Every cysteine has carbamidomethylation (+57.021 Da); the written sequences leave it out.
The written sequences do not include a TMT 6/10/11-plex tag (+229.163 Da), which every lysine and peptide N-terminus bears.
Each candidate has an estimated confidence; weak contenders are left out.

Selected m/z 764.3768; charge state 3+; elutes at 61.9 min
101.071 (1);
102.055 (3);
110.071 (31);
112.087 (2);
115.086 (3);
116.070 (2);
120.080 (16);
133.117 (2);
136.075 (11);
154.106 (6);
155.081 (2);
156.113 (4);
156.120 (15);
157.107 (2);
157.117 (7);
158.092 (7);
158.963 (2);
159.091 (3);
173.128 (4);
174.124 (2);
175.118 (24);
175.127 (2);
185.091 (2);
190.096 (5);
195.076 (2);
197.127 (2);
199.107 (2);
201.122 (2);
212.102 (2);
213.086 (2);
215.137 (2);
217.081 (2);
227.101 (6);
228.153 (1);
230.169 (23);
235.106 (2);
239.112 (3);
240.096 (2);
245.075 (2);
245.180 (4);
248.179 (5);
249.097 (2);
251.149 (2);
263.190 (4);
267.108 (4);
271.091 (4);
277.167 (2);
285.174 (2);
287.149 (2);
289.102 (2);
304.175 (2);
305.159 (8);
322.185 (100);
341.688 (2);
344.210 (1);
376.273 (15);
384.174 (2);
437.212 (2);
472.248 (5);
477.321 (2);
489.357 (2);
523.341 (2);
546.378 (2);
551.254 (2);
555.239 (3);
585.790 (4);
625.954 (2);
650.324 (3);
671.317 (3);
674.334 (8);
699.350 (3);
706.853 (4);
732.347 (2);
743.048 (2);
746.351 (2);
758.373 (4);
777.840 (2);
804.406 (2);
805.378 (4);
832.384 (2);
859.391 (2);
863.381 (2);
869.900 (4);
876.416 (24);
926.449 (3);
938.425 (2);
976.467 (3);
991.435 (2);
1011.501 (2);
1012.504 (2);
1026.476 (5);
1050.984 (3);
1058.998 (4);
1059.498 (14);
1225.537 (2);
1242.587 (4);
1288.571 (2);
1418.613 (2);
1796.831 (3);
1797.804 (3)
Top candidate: GLH[+15.9949]EFDSLRDPEVNDFR
Reliability: 65%
Lower-ranked matches: none of these (35%)
Measured neutral mass: 2290.109 Da
Ions assigned: 102.055 imm. E | 110.071 imm. H | 112.087 imm. R-NH3 | 120.080 imm. F | 157.107 y1-H2O | 158.092 y1-NH3 | 173.128 SL-CO internal | 175.118 y1 | 185.091 DP-CO internal | 199.107 PE-CO internal | 201.122 SL internal | 213.086 DP internal | 227.101 PE internal | 230.169 cleaved tag | 277.167 b3++ | 304.175 y2-H2O | 305.159 y2-NH3 | 322.185 y2 | 341.688 b4++ | 437.212 y3 | 472.248 DSLR internal | 551.254 y4 | 555.239 PEVND internal | 650.324 y5 | 674.334 y11++ | 699.350 b10-H2O++ | 758.373 p-H2O+++ | 805.378 y13++ | 859.391 y7-NH3 | 869.900 y14++ | 876.416 y7 | 926.449 b6-H2O | 976.467 b15-H2O++ | 991.435 y8 | 1058.998 b16++

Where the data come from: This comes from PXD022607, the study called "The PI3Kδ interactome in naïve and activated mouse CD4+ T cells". The sample comes from Mus musculus. The sample: material: CD4+ T cell blasts; extract: streptavidin affinity purification; mixed: p110δ-AviTag vs control pull-down, unstimulated vs TCR-stimulated. Digest: trypsin. How were the spectra acquired? On Q Exactive Plus, using HCD.